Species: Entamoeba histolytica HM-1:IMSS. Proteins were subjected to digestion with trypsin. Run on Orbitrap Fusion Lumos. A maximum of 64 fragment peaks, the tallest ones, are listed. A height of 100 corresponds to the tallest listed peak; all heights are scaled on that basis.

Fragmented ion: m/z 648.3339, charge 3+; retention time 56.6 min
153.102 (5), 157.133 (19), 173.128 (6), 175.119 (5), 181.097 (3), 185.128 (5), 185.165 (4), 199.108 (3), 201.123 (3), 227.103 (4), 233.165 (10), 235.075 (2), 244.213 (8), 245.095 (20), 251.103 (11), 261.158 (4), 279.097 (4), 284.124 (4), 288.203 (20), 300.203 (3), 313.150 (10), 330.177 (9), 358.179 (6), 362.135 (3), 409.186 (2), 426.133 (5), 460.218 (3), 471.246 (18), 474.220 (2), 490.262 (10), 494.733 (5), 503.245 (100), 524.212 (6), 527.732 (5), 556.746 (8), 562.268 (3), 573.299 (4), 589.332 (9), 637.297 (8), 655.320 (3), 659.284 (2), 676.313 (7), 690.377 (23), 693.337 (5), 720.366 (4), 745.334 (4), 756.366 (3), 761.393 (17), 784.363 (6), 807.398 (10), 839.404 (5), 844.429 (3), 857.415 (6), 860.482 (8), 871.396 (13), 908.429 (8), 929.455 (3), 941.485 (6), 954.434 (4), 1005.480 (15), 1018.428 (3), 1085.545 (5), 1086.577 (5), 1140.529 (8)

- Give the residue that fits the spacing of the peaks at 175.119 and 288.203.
  The peaks are 113.084 apart, matching leucine or isoleucine (L/I) with residue mass 113.084.

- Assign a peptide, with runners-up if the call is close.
  1. FIQEHTTPEGITVSDLR - 0.99

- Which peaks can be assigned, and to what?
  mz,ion
175.119,y_1
288.203,y_2
490.262,y_4
589.332,y_5
690.377,y_6
860.482,y_8
1086.577,y_10
261.158,b_2
655.320,b_5
756.366,b_6
857.415,b_7
1140.529,b_10
839.404,b_7-H2O
233.165,a_2
284.124,int PEG
Probable co-eluting peptide: DYM(ox)SFIDM(ox)SR (2+), giving b_2 279.097, y_3 409.186, b_3 426.133, y_4 524.212, y_5 637.297, y_6 784.363, y_7 871.396, y_8 1018.428